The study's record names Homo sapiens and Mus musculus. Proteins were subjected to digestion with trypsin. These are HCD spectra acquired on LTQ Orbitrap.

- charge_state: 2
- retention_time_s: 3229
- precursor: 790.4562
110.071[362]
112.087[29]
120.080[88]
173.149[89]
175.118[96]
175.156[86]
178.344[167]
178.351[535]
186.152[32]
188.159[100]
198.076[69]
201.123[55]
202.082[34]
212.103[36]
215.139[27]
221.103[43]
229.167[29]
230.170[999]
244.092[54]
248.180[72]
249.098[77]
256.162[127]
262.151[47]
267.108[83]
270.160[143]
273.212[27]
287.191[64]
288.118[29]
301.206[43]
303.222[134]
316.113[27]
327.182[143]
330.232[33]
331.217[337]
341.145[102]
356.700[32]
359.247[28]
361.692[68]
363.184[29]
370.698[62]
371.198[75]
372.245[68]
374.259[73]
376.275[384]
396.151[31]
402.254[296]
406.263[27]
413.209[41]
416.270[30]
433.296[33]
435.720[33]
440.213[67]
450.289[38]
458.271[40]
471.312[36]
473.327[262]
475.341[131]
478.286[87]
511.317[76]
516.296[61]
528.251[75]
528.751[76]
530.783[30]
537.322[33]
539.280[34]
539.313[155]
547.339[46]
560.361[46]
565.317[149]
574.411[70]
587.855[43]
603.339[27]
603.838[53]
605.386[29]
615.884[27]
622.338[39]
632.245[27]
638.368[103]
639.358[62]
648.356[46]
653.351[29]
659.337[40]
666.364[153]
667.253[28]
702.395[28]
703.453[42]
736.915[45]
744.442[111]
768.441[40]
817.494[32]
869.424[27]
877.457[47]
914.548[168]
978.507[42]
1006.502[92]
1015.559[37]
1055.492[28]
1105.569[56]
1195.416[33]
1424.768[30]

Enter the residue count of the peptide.
10 amino acid residues.

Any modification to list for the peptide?
Yes, the peptide carries a TMT 6/10/11-plex tag on the N-terminus and a TMT 6/10/11-plex tag on K10.

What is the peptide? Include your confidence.
[TMT6plex]-TFSTPNEVVK[TMT6plex] [99%]

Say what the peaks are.
120.08 [immonium F], 230.17 [intact tag], 303.22 [a1], 331.22 [b1], 341.15 [int. PNE], 359.25 [y1-NH3], 376.28 [y1], 440.21 [int. PNEV], 450.29 [a2], 475.34 [y2], 478.29 [b2], 537.32 [a3], 539.28 [int. PNEVV], 565.32 [b3], 574.41 [y3], 638.37 [a4], 648.36 [b4-H2O], 666.36 [b4], 703.45 [y4], 817.49 [y5], 877.46 [b6], 914.55 [y6], 978.51 [a7], 1006.50 [b7], 1105.57 [b8]

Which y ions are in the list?
y1, y2, y3, y4, y5 and y6.

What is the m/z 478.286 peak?
The peak at m/z 478.286 comes from b2, that is, the first 2 residues (TF), charge 1+.